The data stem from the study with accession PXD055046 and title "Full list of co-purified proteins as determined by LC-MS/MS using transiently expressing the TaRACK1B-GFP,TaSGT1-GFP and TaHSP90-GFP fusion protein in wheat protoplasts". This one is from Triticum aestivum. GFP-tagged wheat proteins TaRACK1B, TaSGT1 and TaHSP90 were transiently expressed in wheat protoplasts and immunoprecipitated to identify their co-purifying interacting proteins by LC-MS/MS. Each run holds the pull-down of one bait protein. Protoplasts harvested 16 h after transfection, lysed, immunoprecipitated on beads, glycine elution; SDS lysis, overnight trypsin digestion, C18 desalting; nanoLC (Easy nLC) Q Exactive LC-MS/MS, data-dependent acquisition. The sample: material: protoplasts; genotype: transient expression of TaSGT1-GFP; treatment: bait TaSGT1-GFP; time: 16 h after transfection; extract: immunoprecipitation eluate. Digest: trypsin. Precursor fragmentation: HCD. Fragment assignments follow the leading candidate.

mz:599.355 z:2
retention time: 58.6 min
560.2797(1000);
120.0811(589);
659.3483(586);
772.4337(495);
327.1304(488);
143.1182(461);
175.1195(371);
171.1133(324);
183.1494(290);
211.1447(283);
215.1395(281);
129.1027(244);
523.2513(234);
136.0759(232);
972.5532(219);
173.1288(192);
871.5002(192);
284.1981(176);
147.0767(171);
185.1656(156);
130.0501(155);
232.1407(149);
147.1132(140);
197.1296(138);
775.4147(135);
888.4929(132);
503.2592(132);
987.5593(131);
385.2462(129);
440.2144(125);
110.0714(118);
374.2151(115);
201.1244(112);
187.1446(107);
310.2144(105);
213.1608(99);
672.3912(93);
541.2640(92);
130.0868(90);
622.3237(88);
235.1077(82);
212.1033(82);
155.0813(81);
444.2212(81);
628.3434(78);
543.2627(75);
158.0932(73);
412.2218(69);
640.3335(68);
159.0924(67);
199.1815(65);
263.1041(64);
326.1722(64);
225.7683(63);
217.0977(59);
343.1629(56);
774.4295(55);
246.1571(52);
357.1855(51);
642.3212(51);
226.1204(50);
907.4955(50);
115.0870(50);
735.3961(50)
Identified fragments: y1 +R = 175.1195, y2 +G = 232.1407, y4 +PD = 444.2212, y6 +AI = 628.3434, y7 +F = 775.4147, y8 +L = 888.4929, y9 +V = 987.5593, b2 +PI = 211.1447, b3 +V = 310.2144, y1-NH3 = 158.0932, a2 = 183.1494, int(IPD) = 326.1722, immonium F = 120.0811
Proposed peptide: PIVLFAIPDGR
Est. probability: 99%
Formula: C57H92N14O14
Matched intensity: 23%
Bonds covered: 7 of 10
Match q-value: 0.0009
Order not shown by the fragments: P1-I2, A6-I7, P8-D9